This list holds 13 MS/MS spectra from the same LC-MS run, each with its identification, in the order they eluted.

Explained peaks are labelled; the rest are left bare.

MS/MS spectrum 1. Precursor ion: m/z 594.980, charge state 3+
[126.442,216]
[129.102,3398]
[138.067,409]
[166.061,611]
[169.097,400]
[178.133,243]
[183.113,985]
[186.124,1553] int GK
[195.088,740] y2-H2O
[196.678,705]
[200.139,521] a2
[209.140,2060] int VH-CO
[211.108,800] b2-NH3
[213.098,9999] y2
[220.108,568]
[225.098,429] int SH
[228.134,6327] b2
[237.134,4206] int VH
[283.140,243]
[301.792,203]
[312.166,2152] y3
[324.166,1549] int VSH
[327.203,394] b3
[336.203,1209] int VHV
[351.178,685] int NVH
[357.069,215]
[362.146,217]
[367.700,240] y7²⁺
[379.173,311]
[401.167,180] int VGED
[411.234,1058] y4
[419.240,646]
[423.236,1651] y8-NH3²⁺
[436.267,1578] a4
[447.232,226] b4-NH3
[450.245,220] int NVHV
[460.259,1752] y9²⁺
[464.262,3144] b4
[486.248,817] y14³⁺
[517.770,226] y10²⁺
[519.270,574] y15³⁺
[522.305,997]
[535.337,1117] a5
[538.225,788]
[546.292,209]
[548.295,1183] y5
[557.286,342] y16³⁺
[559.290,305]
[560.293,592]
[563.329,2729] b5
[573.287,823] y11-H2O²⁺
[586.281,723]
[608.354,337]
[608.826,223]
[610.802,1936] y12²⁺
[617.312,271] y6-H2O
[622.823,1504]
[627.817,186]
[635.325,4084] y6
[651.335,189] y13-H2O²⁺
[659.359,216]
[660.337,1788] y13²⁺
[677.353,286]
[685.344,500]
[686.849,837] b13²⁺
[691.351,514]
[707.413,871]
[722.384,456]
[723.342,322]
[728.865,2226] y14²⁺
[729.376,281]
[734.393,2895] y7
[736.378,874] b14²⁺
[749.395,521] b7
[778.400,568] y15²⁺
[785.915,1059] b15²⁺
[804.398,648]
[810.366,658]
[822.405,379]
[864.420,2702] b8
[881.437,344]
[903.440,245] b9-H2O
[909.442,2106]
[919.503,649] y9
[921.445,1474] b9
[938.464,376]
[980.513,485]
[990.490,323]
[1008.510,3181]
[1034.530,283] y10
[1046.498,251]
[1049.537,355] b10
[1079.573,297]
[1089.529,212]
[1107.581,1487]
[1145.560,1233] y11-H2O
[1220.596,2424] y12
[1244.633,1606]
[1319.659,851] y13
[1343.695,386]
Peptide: LNVHVGEDGKVSHVVHG, probability 0.99
PTMs: none; Chemical formula: C77H123N25O24; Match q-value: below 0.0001

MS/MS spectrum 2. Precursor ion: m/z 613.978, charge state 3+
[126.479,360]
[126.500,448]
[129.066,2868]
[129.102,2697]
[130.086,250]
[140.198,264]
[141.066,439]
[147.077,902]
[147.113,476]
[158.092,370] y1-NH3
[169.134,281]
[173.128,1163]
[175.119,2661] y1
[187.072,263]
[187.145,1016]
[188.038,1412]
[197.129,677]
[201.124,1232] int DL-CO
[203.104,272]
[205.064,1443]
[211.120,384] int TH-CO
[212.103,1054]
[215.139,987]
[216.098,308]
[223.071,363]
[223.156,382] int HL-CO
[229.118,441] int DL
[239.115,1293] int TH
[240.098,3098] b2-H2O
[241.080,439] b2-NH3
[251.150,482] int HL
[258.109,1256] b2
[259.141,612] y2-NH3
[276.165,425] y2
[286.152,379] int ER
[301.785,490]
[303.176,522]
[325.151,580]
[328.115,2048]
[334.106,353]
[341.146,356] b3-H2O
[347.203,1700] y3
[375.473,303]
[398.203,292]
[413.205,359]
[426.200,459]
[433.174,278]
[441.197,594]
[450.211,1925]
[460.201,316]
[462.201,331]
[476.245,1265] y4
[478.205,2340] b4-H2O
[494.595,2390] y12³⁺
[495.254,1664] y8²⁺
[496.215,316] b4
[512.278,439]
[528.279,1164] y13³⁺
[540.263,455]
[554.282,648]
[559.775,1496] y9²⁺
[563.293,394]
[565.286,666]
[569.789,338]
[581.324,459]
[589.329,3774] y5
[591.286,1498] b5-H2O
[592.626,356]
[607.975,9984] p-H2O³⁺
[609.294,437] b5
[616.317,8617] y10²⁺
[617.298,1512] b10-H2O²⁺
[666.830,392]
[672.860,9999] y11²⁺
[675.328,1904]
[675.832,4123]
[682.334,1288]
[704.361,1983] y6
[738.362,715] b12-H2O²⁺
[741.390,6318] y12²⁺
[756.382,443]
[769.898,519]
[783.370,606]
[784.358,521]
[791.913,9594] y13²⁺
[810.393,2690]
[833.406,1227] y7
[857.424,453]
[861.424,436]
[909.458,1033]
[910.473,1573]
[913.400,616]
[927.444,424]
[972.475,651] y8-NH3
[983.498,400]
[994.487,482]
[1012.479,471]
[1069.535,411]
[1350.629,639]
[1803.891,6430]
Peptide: EQTHLLEREDLEATR, probability 0.99
PTMs: none; Chemical formula: C76H126N24O29; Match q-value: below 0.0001

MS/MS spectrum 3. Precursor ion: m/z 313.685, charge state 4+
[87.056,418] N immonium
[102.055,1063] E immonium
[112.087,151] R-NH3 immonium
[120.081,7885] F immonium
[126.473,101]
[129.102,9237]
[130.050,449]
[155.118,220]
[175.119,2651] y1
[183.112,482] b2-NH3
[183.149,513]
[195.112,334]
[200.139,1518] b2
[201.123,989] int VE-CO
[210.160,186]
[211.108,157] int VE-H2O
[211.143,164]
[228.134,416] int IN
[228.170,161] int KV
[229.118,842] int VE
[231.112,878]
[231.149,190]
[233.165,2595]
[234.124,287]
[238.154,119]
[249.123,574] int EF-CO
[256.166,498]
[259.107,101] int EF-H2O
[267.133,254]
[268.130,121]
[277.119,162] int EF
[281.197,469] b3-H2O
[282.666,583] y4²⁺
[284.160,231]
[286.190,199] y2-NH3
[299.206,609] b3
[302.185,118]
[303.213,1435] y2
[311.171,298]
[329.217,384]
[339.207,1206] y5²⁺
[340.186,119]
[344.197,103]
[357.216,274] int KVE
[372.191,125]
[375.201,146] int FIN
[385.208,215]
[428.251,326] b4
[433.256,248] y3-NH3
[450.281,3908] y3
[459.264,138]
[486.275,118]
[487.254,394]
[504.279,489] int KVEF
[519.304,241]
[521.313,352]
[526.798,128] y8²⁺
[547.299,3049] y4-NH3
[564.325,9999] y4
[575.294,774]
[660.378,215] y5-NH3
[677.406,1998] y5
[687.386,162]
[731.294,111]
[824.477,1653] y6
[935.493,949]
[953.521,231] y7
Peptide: AKVEFINFKR, probability 0.99
PTMs: none; Chemical formula: C59H94N16O14; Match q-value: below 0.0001

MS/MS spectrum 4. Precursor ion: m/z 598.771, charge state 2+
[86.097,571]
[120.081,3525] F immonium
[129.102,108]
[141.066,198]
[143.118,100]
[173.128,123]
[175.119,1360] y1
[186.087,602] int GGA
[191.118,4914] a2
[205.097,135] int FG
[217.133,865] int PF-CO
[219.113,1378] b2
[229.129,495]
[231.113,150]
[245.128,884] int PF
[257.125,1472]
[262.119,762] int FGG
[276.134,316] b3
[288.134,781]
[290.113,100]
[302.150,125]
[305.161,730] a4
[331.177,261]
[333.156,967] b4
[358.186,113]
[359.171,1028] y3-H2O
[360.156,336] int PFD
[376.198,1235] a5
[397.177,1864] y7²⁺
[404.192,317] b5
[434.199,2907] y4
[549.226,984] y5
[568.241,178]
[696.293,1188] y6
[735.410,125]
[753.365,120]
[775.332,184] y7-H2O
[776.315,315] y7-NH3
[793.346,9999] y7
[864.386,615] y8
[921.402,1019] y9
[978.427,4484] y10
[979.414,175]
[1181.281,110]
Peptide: AFGGAPFDGSDR, probability 0.99
PTMs: none; Chemical formula: C52H73N15O18; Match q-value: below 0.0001

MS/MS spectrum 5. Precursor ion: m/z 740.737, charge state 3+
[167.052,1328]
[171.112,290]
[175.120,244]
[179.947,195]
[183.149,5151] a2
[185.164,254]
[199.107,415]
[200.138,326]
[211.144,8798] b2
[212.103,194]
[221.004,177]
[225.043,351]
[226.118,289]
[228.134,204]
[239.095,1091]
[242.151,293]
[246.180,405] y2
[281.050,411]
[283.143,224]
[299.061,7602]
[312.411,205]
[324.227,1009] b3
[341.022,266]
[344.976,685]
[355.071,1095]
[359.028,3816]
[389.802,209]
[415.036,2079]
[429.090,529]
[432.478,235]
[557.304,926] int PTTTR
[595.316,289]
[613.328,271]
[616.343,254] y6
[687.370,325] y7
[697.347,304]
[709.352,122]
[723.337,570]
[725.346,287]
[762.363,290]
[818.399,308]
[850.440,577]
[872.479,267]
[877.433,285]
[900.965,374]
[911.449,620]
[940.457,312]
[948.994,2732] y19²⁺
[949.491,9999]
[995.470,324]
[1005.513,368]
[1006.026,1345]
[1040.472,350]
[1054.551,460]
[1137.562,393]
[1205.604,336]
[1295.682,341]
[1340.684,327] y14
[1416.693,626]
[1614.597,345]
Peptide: LPIPTTTRPGPTTAEAGNAQVK, probability 0.90
PTMs: none; Chemical formula: C96H162N28O32; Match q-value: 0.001

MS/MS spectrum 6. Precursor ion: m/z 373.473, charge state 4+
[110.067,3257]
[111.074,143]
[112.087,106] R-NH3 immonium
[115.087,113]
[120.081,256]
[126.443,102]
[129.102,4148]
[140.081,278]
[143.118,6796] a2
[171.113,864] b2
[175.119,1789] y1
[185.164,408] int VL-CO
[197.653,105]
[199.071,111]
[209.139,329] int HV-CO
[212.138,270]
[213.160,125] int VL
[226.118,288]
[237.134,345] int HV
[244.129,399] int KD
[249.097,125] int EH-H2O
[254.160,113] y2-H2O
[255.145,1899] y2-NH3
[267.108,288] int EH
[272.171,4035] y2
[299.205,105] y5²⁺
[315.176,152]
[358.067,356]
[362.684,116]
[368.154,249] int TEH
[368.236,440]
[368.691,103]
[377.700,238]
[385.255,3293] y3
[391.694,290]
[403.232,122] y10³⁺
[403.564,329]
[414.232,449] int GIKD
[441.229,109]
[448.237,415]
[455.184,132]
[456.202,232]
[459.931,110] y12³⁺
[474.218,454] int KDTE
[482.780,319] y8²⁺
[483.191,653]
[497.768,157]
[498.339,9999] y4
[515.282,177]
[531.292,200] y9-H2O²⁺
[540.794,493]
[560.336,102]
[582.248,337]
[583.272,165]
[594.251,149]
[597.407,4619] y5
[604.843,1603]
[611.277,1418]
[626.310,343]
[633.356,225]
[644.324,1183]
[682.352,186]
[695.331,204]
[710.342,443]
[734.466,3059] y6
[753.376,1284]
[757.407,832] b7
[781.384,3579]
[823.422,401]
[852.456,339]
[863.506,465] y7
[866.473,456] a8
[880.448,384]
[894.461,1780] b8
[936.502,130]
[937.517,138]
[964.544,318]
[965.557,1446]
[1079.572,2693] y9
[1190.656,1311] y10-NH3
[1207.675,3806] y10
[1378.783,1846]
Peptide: IGIKDTEHVLLPR, probability 0.99
PTMs: none; Chemical formula: C67H115N19O19; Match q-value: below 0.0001

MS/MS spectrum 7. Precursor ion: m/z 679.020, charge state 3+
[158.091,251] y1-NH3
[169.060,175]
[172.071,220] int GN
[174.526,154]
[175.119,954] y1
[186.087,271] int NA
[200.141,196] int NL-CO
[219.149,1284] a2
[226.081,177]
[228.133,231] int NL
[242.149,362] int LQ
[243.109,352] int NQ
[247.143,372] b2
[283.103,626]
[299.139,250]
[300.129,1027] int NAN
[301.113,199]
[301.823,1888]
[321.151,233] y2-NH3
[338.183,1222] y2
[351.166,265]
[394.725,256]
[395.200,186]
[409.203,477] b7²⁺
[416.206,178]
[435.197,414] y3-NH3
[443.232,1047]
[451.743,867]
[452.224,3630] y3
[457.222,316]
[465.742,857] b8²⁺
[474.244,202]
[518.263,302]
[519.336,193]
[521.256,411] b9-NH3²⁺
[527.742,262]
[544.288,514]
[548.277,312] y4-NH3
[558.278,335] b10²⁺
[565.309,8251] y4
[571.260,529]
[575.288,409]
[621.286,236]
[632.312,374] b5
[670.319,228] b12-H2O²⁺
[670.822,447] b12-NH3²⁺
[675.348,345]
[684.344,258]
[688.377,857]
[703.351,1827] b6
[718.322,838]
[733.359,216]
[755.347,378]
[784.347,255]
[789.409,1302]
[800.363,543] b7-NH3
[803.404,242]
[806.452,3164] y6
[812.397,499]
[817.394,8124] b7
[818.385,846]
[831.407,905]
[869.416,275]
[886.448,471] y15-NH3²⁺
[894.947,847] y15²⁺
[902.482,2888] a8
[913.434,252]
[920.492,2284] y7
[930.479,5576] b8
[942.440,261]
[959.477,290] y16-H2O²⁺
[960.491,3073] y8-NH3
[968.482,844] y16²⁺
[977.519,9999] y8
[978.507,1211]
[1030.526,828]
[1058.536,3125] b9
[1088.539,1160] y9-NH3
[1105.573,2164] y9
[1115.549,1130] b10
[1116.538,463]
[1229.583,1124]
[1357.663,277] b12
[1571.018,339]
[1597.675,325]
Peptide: VFDRNANLQGNQIINYR, probability 0.99
PTMs: none; Chemical formula: C88H139N29O27; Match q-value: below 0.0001

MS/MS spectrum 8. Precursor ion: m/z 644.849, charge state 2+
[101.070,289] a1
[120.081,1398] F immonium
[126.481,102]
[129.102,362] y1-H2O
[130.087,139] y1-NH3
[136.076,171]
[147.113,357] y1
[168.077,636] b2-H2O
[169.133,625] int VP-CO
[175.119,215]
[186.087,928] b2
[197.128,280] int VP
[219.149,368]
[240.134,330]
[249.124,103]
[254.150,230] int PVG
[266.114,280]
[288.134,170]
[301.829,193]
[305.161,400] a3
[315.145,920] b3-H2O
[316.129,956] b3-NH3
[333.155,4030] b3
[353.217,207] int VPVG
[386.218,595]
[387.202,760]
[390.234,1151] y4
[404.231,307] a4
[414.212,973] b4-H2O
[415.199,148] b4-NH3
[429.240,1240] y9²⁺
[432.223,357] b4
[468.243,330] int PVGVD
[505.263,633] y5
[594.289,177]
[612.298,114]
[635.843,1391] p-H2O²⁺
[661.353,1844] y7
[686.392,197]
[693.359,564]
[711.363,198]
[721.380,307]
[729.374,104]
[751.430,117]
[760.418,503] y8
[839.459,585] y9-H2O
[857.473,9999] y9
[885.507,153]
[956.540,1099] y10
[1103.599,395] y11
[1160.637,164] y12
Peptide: QGFVPVGVDGSVK, probability 0.99
PTMs: none; Chemical formula: C58H93N15O18; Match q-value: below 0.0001

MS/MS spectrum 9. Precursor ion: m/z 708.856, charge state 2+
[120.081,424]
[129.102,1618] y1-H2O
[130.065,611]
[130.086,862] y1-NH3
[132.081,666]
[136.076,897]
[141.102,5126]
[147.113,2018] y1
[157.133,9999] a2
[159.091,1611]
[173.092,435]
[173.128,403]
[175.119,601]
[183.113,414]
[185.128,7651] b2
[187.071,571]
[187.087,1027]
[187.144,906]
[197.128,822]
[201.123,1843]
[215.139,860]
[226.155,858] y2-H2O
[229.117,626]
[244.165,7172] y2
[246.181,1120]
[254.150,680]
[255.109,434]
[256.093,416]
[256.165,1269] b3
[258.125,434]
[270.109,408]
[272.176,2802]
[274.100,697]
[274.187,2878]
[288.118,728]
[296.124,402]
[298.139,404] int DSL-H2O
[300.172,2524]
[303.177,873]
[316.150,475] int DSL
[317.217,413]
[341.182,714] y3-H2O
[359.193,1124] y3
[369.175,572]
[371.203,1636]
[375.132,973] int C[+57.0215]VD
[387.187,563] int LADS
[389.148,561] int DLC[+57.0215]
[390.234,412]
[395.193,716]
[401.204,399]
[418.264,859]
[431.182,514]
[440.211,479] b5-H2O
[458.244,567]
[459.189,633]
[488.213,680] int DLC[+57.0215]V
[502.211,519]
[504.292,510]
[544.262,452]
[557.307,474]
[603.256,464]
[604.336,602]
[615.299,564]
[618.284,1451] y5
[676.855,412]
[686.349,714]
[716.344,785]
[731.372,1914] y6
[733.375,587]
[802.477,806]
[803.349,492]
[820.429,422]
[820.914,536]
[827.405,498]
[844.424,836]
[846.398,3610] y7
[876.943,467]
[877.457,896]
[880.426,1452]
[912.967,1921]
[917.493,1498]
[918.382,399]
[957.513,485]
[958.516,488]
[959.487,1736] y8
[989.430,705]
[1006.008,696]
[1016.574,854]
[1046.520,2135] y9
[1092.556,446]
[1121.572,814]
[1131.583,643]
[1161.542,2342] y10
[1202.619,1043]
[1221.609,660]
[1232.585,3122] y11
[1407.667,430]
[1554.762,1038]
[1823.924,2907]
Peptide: ALADSLDLC[+57.0215]VDPK, probability 0.99
PTMs: carbamidomethylation on C9; Chemical formula: C60H101N15O22S; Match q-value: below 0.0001
Looks chimeric with: ALGGSALAQSFGAIGHEAPDVR/3 at m/z 708.70, with y1 175.119, y2 274.187, y5 557.307, y6 686.349, y8 880.426, y11 1121.572, b13 1131.583, y15 1554.762

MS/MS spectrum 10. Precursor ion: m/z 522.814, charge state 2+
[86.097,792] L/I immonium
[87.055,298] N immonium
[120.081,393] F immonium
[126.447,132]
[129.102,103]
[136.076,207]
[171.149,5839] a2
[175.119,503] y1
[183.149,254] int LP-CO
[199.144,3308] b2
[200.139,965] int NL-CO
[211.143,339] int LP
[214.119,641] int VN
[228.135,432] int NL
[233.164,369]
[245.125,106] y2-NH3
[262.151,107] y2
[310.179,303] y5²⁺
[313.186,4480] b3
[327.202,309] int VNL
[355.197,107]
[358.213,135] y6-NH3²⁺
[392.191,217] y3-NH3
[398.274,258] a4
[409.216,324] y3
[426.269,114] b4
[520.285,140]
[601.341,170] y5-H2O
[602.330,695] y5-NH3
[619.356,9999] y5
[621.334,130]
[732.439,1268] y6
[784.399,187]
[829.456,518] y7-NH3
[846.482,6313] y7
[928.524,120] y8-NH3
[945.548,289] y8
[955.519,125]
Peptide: VVNLPLFSR, probability 0.99
PTMs: none; Chemical formula: C49H81N13O12; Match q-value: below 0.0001

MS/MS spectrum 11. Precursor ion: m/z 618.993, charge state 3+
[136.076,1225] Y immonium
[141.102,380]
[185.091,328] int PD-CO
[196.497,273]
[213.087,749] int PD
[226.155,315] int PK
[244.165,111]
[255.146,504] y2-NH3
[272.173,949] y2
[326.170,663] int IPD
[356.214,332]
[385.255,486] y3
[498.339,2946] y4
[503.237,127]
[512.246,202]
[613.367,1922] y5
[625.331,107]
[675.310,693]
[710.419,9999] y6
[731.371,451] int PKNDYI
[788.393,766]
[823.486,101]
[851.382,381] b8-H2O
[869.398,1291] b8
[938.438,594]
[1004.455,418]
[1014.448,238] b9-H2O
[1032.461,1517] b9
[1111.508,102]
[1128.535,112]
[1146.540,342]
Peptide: EDLGPKNDYIPDLIPR, probability 0.90
PTMs: none; Chemical formula: C83H131N21O27; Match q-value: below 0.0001

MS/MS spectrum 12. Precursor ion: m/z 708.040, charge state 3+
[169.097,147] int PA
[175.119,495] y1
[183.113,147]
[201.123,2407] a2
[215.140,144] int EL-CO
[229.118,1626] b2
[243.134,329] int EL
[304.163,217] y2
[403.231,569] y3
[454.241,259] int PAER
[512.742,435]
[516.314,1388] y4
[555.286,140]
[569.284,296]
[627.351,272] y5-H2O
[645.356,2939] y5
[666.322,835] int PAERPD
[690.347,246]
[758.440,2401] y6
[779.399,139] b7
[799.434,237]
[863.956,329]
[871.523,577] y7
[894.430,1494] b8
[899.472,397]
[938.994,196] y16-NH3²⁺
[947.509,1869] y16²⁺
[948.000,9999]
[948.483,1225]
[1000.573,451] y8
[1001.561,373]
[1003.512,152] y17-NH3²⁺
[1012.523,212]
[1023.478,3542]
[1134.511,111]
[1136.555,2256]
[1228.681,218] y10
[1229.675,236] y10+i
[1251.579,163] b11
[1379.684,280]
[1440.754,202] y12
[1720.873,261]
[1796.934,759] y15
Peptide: VEPAERPDIDELIELVER, probability 0.99
PTMs: none; Chemical formula: C92H152N24O33; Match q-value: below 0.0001

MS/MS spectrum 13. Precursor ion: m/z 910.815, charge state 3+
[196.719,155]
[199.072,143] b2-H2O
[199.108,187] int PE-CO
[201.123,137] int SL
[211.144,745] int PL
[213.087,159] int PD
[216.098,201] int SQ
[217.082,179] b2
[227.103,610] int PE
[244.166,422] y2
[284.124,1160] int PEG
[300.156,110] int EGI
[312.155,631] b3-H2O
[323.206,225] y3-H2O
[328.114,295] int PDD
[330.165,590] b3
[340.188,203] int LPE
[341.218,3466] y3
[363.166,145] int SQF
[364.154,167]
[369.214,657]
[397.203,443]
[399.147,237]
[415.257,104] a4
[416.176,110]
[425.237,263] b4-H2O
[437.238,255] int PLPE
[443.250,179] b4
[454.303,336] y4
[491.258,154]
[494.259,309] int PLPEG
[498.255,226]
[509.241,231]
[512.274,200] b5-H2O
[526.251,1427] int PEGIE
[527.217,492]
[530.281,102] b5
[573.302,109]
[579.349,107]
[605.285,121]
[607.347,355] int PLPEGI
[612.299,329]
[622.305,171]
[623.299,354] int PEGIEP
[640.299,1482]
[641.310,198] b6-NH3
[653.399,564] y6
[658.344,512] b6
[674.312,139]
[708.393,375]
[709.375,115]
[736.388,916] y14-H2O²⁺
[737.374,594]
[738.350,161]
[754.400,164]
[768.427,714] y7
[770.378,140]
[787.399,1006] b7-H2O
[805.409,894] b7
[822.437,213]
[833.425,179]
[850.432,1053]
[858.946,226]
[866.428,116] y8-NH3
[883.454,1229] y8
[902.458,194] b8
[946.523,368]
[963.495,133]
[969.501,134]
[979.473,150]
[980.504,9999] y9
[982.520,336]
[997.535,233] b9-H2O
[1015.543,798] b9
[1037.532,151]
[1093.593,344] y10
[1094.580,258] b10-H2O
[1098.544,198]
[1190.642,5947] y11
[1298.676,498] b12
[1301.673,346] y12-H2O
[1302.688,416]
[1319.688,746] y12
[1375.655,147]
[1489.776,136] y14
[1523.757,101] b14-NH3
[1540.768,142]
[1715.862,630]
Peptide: ESLLSQFPLPEGIEPIPDDAQLPPK, probability 0.99
PTMs: none; Chemical formula: C125H196N28O40; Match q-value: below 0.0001

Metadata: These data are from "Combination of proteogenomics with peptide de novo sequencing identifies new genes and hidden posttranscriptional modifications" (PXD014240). Species: Sordaria macrospora. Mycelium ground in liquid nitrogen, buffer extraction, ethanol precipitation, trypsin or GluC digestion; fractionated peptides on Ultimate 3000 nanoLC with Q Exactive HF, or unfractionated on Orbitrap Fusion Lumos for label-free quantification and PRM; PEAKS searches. Recorded for this sample: strain: R19027 (wild type); genotype: wild type; genome: PRJNA391581; material: mycelium; time: 7 days; medium: BMM liquid medium; method: trypsin digestion, pH 8. Proteolytic enzyme: trypsin.